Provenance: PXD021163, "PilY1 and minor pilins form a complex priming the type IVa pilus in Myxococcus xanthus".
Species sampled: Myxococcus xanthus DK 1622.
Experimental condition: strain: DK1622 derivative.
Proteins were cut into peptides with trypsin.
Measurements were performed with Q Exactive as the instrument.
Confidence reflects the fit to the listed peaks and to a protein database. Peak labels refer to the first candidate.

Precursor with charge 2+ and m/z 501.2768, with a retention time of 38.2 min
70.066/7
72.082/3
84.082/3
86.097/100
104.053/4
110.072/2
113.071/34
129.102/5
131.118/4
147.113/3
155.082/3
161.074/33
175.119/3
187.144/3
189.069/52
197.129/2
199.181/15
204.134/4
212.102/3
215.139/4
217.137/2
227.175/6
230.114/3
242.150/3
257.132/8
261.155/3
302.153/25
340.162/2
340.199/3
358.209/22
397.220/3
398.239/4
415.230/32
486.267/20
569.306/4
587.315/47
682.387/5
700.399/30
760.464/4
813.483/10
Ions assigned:
147.113,y1 +K
204.134,y2 +G
261.155,y3 +G
358.209,y4 +P
486.267,y6 +AG
700.399,y8 +LT
813.483,y9 +L
189.069,b2 +GM
302.153,b3 +L
129.102,y1-H2O
340.199,y4-H2O
682.387,y8-H2O
398.239,y9-H2O²⁺
569.306,b6-H2O
161.074,a2
155.082,int. GP
187.144,int. LT-CO
197.129,int. LT-H2O
199.181,int. LL-CO
212.102,int. GPG
215.139,int. LT
227.175,int. LL
230.114,int. TAG
70.066,Imm-P
84.082,Imm-K-NH3
86.097,Imm-L/I
104.053,Imm-M
Best match: GMLLTAGPGGK (near certain)
Mods: none | Chemical formula: C43H76N12O13S | Calculated monoisotopic mass: 1000.5376 Da | Precursor mass error: +1.5 ppm | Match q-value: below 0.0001 | Order not fixed by the main ion series: G1-M2, L4-T5, A6-G7